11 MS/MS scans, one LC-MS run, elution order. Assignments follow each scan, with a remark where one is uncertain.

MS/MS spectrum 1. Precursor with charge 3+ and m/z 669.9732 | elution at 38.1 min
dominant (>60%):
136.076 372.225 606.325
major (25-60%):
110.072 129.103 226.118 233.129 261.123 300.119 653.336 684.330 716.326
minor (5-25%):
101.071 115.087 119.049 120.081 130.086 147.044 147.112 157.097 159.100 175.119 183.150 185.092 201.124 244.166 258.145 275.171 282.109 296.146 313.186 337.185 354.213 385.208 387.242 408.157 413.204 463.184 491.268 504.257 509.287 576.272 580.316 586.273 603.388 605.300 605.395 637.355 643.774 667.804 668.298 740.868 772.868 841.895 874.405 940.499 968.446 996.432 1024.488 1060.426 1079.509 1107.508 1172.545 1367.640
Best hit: YPSDLPYM(+15.99)GSYHAHPQK selected as M+1 [0.99]
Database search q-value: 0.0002
Peak labels: 101.07 imm. Q | 110.07 imm. H | 129.10 y1-H2O | 130.09 y1-NH3 | 136.08 imm. Y | 147.11 y1 | 157.10 internal PS-CO | 185.09 internal PS | 226.12 internal PQ | 233.13 a2 | 258.15 y2-NH3 | 261.12 b2 | 275.17 y2 | 282.11 internal PSD-H2O | 300.12 internal PSD | 354.21 y3-H2O | 372.23 y3 | 408.16 internal PYM(+15.99) | 413.20 internal PSDL | 463.18 b4 | 509.29 y4 | 576.27 b5 | 580.32 y5 | 586.27 y10^2 | 667.80 y11^2 | 684.33 y12-CH4SO^2 | 716.33 y12^2 | 740.87 y13-CH4SO^2 | 772.87 y13^2 | 1024.49 y9

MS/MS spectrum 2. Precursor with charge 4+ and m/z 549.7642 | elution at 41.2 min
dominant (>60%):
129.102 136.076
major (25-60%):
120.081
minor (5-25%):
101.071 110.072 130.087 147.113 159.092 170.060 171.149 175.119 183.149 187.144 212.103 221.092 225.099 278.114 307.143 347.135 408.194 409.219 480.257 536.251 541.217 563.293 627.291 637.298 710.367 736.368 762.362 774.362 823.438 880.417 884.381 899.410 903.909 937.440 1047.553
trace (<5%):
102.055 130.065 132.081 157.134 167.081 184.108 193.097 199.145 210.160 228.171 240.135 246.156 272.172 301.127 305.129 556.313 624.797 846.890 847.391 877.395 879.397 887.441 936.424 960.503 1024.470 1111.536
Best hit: KVPNSEEYHSHLFM(+15.99)AYAR selected as M+1 [0.98]
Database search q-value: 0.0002
Peak labels: 102.06 imm. E | 110.07 imm. H | 120.08 imm. F | 136.08 imm. Y | 175.12 y1 | 210.16 b2-H2O | 228.17 b2 | 246.16 y2 | 408.19 internal LFM(+15.99) | 409.22 y3 | 480.26 y4 | 563.29 y5-CH4SO | 624.80 y10^2 | 627.29 y5 | 710.37 y6-CH4SO | 774.36 y6 | 887.44 y7 | 960.50 y8-CH4SO | 1111.54 y9

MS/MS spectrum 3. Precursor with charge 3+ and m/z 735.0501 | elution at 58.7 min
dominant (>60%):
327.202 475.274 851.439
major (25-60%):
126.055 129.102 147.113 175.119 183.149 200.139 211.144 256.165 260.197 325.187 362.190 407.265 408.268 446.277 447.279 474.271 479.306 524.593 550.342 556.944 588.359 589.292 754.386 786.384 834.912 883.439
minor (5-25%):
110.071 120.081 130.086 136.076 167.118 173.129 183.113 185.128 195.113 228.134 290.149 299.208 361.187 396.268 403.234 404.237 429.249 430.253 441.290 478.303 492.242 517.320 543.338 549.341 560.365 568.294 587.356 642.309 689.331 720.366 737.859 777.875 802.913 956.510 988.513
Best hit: NLPLPPPPPPR(+14.02)GGDLM(+15.99)AYDR [0.35]; or anything else [0.65]
Peak labels: 136.08 imm. Y | 175.12 y1 | 200.14 a2 | 228.13 b2 | 290.15 y2 | 325.19 b3 | 689.33 y12^2 | 720.37 y6-CH4SO | 737.86 y13^2 | 754.39 y14-CH4SO^2 | 777.88 y14-NH3^2 | 786.38 y14^2 | 802.91 y15-CH4SO^2 | 834.91 y15^2 | 851.44 y16-CH4SO^2 | 883.44 y16^2 | 956.51 y18-CH4SO^2 | 988.51 y18^2

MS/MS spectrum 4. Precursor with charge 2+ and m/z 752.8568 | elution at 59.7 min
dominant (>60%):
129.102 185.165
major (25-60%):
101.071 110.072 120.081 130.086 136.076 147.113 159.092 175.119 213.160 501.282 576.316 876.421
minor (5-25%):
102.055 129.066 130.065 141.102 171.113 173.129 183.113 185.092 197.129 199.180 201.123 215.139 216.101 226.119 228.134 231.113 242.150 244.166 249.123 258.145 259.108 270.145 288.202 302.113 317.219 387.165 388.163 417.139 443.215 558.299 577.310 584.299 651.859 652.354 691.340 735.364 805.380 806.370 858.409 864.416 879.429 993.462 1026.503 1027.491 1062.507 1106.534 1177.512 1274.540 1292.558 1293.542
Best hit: IVDDWANDGW(+15.99)GLK [0.75]; or anything else [0.25]
Peak labels: 129.10 y1-H2O | 130.09 y1-NH3 | 147.11 y1 | 159.09 imm. W | 185.17 a2 | 213.16 b2 | 317.22 y3 | 417.14 internal DDW | 443.22 b4 | 501.28 y4-H2O | 576.32 y5 | 691.34 y6 | 805.38 y7 | 858.41 y8-H2O | 876.42 y8 | 1062.51 y9 | 1177.51 y10 | 1274.54 y11-H2O | 1292.56 y11

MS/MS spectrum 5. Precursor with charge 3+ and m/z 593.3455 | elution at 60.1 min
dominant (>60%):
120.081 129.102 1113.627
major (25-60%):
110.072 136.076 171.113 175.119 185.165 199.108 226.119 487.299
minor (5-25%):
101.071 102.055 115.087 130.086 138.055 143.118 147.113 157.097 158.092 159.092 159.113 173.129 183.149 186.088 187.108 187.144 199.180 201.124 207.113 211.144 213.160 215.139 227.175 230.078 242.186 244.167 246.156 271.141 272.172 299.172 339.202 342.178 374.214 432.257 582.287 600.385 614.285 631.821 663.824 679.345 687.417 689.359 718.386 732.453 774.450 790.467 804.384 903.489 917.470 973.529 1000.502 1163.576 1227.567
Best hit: PTPQLKPIESSILAQR [0.98]
Error: +2.7 ppm
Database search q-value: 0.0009
Peak labels: 101.07 imm. Q | 102.06 imm. E | 158.09 y1-NH3 | 171.11 a2 | 175.12 y1 | 199.11 b2 | 339.20 internal PQL | 374.21 y3 | 487.30 y4 | 600.39 y5 | 687.42 y6 | 774.45 y7 | 790.47 y14^2 | 903.49 y8 | 1113.63 y10

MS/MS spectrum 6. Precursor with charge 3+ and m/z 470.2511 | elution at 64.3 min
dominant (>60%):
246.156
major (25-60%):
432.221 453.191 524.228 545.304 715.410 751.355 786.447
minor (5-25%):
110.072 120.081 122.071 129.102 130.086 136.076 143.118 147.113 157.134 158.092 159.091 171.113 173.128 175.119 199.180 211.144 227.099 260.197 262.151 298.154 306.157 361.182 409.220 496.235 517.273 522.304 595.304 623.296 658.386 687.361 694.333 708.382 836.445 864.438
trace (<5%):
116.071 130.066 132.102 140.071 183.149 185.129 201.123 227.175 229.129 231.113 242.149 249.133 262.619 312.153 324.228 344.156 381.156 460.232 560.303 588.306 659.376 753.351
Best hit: (+27.99)-HVGMAVAGLLADAR [0.80]; or anything else [0.20]
Peak labels: 110.07 imm. H | 143.12 internal AV-CO | 157.13 internal LA-CO | 158.09 y1-NH3 | 171.11 internal AV | 175.12 y1 | 185.13 internal LA | 199.18 internal LL-CO | 227.10 b4^2 | 227.18 internal LL | 229.13 y2-NH3 | 242.15 internal AVA | 246.16 y2 | 262.62 b5^2 | 312.15 b6^2 | 344.16 y3-NH3 | 361.18 y3 | 432.22 y4 | 453.19 b4 | 496.24 a5 | 524.23 b5 | 545.30 y5 | 595.30 a6 | 623.30 b6 | 658.39 y6 | 694.33 b7 | 715.41 y7 | 751.36 b8 | 786.45 y8 | 836.45 a9 | 864.44 b9

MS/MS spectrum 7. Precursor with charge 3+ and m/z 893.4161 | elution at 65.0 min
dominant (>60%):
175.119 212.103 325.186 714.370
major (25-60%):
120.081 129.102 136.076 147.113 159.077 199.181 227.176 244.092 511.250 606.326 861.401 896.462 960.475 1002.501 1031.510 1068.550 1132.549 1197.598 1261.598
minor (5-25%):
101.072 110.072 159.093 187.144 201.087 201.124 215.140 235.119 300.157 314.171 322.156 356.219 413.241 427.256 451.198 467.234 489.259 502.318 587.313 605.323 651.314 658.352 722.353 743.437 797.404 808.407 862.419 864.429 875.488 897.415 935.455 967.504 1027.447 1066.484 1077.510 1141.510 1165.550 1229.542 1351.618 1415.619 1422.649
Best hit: DAPNLIC(+57.02)TPHAAWYSEQASIEM(+15.99)R selected as M+2 [0.90]
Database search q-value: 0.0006
Peak labels: 101.07 imm. Q | 110.07 imm. H | 136.08 imm. Y | 159.08 a2 | 159.09 imm. W | 175.12 y1 | 322.16 y2 | 325.19 internal PNL | 451.20 y3 | 511.25 b5 | 587.31 y5-CH4SO | 606.33 b6-H2O | 651.31 y5 | 658.35 y6-CH4SO | 722.35 y6 | 1066.48 y9 | 1165.55 y10-CH4SO | 1229.54 y10 | 1261.60 b12 | 1415.62 y11

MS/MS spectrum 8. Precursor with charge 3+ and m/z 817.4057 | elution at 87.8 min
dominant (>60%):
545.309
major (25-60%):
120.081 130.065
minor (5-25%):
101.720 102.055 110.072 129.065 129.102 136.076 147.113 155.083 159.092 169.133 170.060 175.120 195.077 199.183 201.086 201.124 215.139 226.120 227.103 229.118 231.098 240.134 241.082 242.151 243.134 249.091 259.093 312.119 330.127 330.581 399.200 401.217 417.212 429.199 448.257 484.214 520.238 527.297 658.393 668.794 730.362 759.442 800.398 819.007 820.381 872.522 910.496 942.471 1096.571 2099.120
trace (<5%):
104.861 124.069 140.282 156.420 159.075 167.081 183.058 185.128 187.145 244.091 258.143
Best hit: EEAEEEIDFEKDLLTIPPGFK selected as M+1 [0.90]
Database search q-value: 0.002
Peak labels: 102.06 a1 | 120.08 imm. F | 129.10 y1-H2O | 147.11 y1 | 155.08 internal PG | 187.15 internal LT-CO | 201.09 internal EA | 201.12 internal ID-CO | 215.14 internal LT | 229.12 internal ID | 231.10 a2 | 240.13 internal EK-H2O | 241.08 b2-H2O | 243.13 internal EI | 258.14 internal EK | 259.09 b2 | 312.12 b3-H2O | 330.13 b3 | 399.20 internal PPGF | 448.26 y4 | 520.24 internal DFEK | 545.31 y5 | 658.39 y6 | 759.44 y7 | 872.52 y8

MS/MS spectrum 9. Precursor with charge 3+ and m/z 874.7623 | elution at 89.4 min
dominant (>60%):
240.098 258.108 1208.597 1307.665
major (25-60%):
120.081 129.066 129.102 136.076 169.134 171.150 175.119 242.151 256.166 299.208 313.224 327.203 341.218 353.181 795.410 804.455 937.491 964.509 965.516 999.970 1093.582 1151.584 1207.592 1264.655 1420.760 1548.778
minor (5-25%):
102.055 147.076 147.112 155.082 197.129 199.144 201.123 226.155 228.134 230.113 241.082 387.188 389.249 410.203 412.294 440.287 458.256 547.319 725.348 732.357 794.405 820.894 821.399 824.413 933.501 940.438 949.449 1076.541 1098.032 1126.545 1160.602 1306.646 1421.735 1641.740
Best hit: EQLGPVTQEFW(+31.99)DNLEKETASLR [0.35]; or anything else [0.65]
Peak labels: 102.06 a1 | 120.08 imm. F | 175.12 y1 | 230.11 a2 | 240.10 b2-H2O | 241.08 b2-NH3 | 258.11 b2 | 353.18 b3-H2O | 387.19 internal EKE | 410.20 b4-H2O | 547.32 y5 | 804.46 y7 | 820.89 y13^2 | 821.40 y13^2 13C | 933.50 y8 | 940.44 y15-H2O^2 | 949.45 y15^2 | 999.97 y16^2 | 1098.03 y18^2 | 1126.55 y19^2

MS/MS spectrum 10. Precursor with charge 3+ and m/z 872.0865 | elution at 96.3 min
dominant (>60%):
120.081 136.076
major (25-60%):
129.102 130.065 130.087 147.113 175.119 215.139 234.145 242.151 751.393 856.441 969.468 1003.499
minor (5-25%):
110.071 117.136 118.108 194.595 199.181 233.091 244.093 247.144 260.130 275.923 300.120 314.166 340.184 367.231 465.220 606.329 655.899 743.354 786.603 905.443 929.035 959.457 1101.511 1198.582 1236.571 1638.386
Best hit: KEEENLLFYSVYEAM(+15.99)AFAEVSK selected as M+1 [0.90]
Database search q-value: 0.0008
Peak labels: 120.08 imm. F | 129.10 y1-H2O | 130.09 y1-NH3 | 136.08 imm. Y | 147.11 y1 | 234.15 y2 | 244.09 internal EN | 743.35 b6 | 751.39 y7 | 856.44 b7 | 969.47 y9 | 1003.50 b8 | 1236.57 b10-NH3

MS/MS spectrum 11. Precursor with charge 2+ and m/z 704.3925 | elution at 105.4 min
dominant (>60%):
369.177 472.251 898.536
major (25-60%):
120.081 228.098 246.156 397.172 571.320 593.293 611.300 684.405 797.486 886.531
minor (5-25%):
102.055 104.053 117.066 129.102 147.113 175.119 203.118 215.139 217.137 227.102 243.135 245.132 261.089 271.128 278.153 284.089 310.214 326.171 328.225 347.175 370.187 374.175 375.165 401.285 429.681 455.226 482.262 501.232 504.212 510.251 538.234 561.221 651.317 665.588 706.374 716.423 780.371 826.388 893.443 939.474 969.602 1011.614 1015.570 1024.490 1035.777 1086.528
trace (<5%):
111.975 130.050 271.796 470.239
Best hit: EGD(-18.01)LITLLVPEAR [0.75]; or E(-18.01)GDLITLLVPEAR [0.10]; or anything else [0.15]
Peak labels for the first candidate: 102.06 a1 | 175.12 y1 | 215.14 internal IT | 227.10 internal PE | 246.16 y2 | 284.09 b3 | 310.21 internal LVP | 326.17 internal VPE | 328.23 internal LIT | 369.18 a4 | 397.17 b4 | 455.23 y4-NH3 | 472.25 y4 | 482.26 a5 | 510.25 b5 | 571.32 y5 | 593.29 b6-H2O | 611.30 b6 | 684.41 y6 | 706.37 b7-H2O | 797.49 y7 | 898.54 y8 | 1011.61 y9

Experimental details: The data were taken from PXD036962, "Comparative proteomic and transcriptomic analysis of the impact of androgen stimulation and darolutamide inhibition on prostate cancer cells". Organism of origin: Homo sapiens. Recorded for this sample: strain: VCaP; material: prostate cancer cell line. Proteins were subjected to digestion with trypsin. Instrument used: Q Exactive Plus. Fragmentation used: HCD.